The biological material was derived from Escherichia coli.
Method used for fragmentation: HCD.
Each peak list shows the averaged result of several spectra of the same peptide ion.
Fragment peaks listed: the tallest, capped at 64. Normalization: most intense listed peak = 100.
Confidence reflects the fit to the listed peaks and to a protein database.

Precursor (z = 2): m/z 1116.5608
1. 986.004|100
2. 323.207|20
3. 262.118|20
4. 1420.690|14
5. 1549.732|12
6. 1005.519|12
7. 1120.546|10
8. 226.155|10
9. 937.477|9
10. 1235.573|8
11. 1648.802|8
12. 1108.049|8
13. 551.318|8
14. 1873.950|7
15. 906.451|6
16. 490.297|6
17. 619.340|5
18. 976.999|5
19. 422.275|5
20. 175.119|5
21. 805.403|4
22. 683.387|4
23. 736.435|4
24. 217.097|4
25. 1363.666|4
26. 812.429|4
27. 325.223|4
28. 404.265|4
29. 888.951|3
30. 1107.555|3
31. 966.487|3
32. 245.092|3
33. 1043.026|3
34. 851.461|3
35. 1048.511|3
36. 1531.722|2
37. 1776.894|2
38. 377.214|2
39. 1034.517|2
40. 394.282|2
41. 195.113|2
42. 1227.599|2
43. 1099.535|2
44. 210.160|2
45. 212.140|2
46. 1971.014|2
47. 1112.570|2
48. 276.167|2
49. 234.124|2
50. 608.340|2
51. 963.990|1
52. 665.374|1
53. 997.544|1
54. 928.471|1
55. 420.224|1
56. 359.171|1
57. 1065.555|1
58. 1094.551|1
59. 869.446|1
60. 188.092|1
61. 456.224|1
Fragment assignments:
- y1, 175.119
- PP internal, 195.113
- PK internal, 226.155
- a2, 234.124
- b2-NH3, 245.092
- b2, 262.118
- y2, 276.167
- PPK internal, 323.207
- PKV internal, 325.223
- b3, 359.171
- y3, 377.214
- PPKV internal, 422.275
- b4, 456.224
- y4, 490.297
- PPKVE internal, 551.318
- PPKVEG internal, 608.340
- y5, 619.340
- b6-H2O, 665.374
- b6, 683.387
- y7, 805.403
- b7, 812.429
- b8, 869.446
- y16²⁺, 888.951
- y8, 906.451
- y17²⁺, 937.477
- y18-H2O²⁺, 976.999
- y18²⁺, 986.004
- b9, 997.544
- y9, 1005.519
- y19-NH3²⁺, 1034.517
- y19²⁺, 1043.026
- precursor-H2O²⁺, 1107.555
- precursor-NH3²⁺, 1108.049
- b10, 1112.570
- y10, 1120.546
- b11, 1227.599
- y11, 1235.573
- y12, 1363.666
- y13, 1420.690
- y14-H2O, 1531.722
- y14, 1549.732
- y15, 1648.802
- y16, 1776.894
- y17, 1873.950
- y18, 1971.014
Possible sequences: {"FNPPKVEGKDDVTGEELTTR": "99%"}
Mods: none; Formula: C96H154N26O35; Intensity explained: 91%; Cleavages seen: 18 of 19; Protein: Adenylate kinase (adk, P69441)